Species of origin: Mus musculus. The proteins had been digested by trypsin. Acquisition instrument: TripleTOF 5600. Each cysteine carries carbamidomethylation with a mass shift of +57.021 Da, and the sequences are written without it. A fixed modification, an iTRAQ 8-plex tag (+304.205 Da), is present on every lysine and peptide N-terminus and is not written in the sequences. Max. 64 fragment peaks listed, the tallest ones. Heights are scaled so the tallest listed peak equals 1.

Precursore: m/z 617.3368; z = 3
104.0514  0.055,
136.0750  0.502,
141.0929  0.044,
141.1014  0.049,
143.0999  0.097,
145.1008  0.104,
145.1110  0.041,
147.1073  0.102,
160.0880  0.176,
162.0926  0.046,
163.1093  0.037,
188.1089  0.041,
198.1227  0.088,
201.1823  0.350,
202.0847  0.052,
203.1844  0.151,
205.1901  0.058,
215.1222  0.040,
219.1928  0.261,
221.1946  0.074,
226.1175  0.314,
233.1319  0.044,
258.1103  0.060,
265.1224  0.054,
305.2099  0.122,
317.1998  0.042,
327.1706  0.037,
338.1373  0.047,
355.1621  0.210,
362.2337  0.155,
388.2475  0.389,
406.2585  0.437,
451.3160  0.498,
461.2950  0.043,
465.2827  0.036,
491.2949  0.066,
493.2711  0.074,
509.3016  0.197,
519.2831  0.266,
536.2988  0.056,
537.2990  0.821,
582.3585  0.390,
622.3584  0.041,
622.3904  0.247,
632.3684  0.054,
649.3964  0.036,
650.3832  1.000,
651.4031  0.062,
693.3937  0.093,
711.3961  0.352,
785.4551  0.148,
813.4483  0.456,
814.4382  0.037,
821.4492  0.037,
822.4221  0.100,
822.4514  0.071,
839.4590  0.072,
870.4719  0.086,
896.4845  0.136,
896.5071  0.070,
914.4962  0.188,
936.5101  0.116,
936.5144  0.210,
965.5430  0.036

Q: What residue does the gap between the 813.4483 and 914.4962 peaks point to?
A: Measured gap 101.0479 versus residue mass 101.0477: a match to threonine (T).

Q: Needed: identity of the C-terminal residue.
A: K (lysine).

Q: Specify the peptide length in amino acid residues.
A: Number of residues: 10.

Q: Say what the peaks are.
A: 451.3160 = y1 +K, 582.3585 = y2 +M, 711.3961 = y3 +E, 839.4590 = y4 +Q, 936.5144 = y5 +P, 519.2831 = y6++ +T, 406.2585 = b1 +T, 537.2990 = b2 +M, 650.3832 = b3 +L, 813.4483 = b4 +Y, 914.4962 = b5 +T, 693.3937 = y3-H2O, 821.4492 = y4-H2O, 632.3684 = b3-H2O, 896.4845 = b5-H2O, 509.3016 = a2, 622.3904 = a3, 785.4551 = a4, 198.1227 = int. PQ-CO, 226.1175 = int. PQ, 258.1103 = int. QE, 355.1621 = int. PQE, 104.0514 = imm M, 136.0750 = imm Y, 305.2099 = cleaved tag

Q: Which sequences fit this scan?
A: TMLYTPQEMK
P(correct): 0.99
Not ruled out: n/a